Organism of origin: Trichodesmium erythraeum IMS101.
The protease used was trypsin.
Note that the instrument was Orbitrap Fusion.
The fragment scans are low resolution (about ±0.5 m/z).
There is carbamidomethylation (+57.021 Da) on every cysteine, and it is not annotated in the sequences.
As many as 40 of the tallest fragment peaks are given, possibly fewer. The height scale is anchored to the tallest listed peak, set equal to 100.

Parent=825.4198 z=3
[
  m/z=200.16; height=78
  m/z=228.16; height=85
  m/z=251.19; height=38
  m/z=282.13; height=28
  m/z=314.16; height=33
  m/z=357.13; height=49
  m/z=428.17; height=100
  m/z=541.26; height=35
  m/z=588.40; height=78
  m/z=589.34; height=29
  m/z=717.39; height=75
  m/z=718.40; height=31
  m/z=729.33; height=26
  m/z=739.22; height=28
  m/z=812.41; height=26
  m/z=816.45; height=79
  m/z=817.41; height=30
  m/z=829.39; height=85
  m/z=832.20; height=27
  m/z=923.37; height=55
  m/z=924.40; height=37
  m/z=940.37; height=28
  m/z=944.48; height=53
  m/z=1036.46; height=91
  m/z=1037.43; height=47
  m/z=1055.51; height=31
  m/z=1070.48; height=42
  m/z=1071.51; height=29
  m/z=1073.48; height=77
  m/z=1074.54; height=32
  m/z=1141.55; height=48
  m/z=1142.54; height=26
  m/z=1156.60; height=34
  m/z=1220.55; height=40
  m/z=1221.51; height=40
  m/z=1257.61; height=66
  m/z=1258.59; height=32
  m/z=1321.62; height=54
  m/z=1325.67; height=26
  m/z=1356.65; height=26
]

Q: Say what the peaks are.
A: a2 = 200.16, b2 = 228.16, y4^2 = 251.19, b3 = 357.13, b4 = 428.17, b5 = 541.26, y5 = 588.40, y5 M+1 = 589.34, y6 = 717.39, y6 M+1 = 718.40, y7 = 816.45, y7 M+1 = 817.41, y8 = 944.48, b10-H2O = 1036.46, b10-H2O M+1 = 1037.43, y9 = 1073.48, y9 M+1 = 1074.54, b21-H2O^2 = 1141.55, y10 = 1220.55, y11 = 1321.62

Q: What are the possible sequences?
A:
#1 NLEAIVDPTTVTM(ox)EQVESNIVR	confident

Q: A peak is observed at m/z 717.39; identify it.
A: You are looking at y6 at m/z 717.39, which corresponds to the last 6 residues (ESNIVR), charge 1+.

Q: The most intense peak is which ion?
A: mz=428.17; ion=b4; description=the first 4 residues (NLEA), charge 1+

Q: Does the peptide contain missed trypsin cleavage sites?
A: No, none.

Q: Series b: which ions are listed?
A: b2, b3, b4 and b5.